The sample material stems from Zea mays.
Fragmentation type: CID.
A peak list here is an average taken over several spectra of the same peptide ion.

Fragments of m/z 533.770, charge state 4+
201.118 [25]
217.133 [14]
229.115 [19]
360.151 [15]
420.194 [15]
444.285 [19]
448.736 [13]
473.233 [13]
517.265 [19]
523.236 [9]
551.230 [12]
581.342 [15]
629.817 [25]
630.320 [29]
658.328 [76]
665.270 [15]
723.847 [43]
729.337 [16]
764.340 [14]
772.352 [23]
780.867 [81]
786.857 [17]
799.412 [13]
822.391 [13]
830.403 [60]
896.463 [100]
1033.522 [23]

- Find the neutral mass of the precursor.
  2131.051 Da, where the mass equals 4 times (m/z − 1.00728).

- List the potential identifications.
  * DLMIVNMGPQHPSMHGVLR (almost certain)

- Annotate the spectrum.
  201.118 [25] [a2]
217.133 [14] [unassigned]
229.115 [19] [b2]
360.151 [15] [b3]
420.194 [15] [int(GPQH)]
444.285 [19] [y4]
448.736 [13] [y8++]
473.233 [13] [b4]
517.265 [19] [y9++]
523.236 [9] [unassigned]
551.230 [12] [unassigned]
581.342 [15] [y5]
629.817 [25] [y11++]
630.320 [29] [y11++ isotope]
658.328 [76] [y12++]
665.270 [15] [unassigned]
723.847 [43] [y13++]
729.337 [16] [unassigned]
764.340 [14] [unassigned]
772.352 [23] [y14-NH3++]
780.867 [81] [y14++]
786.857 [17] [unassigned]
799.412 [13] [y7]
822.391 [13] [unassigned]
830.403 [60] [y15++]
896.463 [100] [y8]
1033.522 [23] [y9]